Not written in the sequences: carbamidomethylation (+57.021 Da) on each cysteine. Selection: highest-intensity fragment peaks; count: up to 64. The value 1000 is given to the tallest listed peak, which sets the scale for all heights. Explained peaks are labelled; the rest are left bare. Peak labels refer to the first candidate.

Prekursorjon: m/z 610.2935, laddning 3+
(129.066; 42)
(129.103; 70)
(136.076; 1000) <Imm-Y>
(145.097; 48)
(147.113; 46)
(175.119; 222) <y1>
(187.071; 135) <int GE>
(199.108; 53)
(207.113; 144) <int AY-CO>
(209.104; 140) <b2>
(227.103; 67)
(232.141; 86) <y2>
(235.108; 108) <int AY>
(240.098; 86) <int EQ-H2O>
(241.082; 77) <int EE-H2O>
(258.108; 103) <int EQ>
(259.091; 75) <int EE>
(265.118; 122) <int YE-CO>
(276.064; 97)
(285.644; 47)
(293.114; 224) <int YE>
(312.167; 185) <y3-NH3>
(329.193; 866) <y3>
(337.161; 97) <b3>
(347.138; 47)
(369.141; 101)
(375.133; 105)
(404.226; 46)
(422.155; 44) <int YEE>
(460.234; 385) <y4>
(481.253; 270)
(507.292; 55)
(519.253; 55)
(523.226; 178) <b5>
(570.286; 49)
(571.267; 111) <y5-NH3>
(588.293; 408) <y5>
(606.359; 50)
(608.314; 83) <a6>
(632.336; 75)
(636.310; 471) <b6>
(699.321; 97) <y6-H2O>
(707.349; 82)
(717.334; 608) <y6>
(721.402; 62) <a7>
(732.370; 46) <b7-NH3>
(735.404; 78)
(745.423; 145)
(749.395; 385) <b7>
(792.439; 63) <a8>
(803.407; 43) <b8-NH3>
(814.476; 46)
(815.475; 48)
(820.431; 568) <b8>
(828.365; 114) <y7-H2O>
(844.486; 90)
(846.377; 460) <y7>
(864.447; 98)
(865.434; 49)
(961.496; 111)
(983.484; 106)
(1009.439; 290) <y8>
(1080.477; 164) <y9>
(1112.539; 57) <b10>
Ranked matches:
1. AHQGELLAYEEQMPGR - 0.99
PTMs: none; Molecular formula: C78H121N23O26S; Monoisotopic mass: 1827.8574 Da; Precursor mass error: +0.7 ppm; Bond coverage: 13 of 15; Protein match: Beta-hydroxylase, aspartyl/asparaginyl family (MXAN_4419, Q1D433); Position in protein: 94-109; Species: Myxococcus xanthus

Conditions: Species sampled: Myxococcus xanthus DK 1622. Conditions of this sample: strain: DK1622 derivative. The protease here was trypsin. The spectra were recorded on Q Exactive.